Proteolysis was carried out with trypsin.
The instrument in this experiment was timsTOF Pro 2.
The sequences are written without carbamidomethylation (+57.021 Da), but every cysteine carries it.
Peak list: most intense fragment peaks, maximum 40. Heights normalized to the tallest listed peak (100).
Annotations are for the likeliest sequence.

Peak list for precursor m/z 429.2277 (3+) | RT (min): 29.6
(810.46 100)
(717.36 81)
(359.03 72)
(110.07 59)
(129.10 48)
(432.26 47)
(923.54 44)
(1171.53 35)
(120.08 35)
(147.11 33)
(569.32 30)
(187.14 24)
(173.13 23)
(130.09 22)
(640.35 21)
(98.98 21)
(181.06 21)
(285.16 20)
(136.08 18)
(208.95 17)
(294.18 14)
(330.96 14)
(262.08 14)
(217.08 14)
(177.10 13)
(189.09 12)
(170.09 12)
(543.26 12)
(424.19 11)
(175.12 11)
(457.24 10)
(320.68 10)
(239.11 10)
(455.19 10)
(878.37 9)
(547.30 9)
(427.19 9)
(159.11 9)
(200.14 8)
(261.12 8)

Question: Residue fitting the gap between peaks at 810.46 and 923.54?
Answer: The peaks are 113.08 apart, matching leucine or isoleucine (L/I) with residue mass 113.08.

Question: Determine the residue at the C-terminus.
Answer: Arginine, written R.

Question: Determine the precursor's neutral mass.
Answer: M = (m/z − 1.00728) × 3 = 1284.661 Da.

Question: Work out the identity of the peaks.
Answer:
175.12,y1
432.26,y4
569.32,y5
285.16,y5 2+
640.35,y6
320.68,y6 2+
810.46,y8
923.54,y9
262.08,b2
717.36,b7
110.07,immonium H

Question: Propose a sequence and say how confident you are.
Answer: NM[Oxidation]TLGLAHGLSR
Assignment confidence: 99%
Runners-up: nothing close

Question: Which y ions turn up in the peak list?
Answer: y1, y4, y5, y6, y8 and y9.

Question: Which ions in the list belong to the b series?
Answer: b2 and b7.

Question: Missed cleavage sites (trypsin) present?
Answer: No missed cleavages.